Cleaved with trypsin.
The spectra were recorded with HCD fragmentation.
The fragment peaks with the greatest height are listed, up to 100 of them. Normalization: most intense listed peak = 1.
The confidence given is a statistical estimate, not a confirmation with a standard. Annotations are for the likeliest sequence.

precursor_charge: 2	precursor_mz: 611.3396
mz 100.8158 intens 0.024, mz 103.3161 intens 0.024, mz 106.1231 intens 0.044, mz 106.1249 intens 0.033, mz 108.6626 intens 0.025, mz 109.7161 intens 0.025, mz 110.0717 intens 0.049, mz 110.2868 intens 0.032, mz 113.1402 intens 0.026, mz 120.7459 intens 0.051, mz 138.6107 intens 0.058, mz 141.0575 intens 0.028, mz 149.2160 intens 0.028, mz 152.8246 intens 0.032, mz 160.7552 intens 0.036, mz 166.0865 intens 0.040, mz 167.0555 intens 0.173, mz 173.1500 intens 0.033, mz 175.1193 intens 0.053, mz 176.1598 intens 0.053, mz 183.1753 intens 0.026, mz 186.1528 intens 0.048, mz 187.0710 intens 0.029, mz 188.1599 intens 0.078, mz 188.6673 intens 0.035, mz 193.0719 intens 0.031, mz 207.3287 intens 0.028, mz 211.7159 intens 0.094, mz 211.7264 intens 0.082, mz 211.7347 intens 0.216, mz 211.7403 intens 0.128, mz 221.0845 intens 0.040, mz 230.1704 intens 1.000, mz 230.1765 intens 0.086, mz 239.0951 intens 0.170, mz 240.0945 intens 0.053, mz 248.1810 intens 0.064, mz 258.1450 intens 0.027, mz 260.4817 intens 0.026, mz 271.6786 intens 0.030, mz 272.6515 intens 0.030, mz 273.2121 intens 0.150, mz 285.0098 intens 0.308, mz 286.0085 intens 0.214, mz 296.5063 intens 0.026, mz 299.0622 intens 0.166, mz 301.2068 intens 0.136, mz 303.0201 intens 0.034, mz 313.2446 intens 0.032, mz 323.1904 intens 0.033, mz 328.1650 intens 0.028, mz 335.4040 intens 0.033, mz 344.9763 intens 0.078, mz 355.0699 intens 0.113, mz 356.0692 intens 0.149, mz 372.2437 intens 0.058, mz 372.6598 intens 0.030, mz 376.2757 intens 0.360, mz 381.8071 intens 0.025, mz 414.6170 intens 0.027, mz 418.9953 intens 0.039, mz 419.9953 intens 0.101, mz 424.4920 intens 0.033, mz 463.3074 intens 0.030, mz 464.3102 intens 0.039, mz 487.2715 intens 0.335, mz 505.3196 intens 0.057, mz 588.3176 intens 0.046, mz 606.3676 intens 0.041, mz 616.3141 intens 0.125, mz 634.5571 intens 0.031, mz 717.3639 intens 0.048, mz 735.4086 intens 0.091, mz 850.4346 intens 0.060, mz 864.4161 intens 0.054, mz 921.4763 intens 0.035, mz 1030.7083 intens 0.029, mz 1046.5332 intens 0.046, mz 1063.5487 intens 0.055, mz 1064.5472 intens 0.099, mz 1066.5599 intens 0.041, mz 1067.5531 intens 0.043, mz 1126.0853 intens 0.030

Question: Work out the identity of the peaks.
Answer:
m/z 376.2757: y1
m/z 505.3196: y2
m/z 606.3676: y3
m/z 735.4086: y4
m/z 850.4346: y5
m/z 921.4763: y6
m/z 301.2068: b1
m/z 372.2437: b2
m/z 487.2715: b3
m/z 616.3141: b4
m/z 717.3639: b5
m/z 273.2121: a1
m/z 588.3176: a4
m/z 230.1704: cleaved tag

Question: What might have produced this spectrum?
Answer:
1. [TMT6plex]-AADETEK[TMT6plex] | very high, 99%

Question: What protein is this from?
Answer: YLP motif-containing protein 1 (ZAP3, M9NGY4), residues 919 to 925; it is shared, with other genes numbering 1.

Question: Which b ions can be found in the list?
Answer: b1, b2, b3, b4 and b5.

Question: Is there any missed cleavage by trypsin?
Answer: Zero.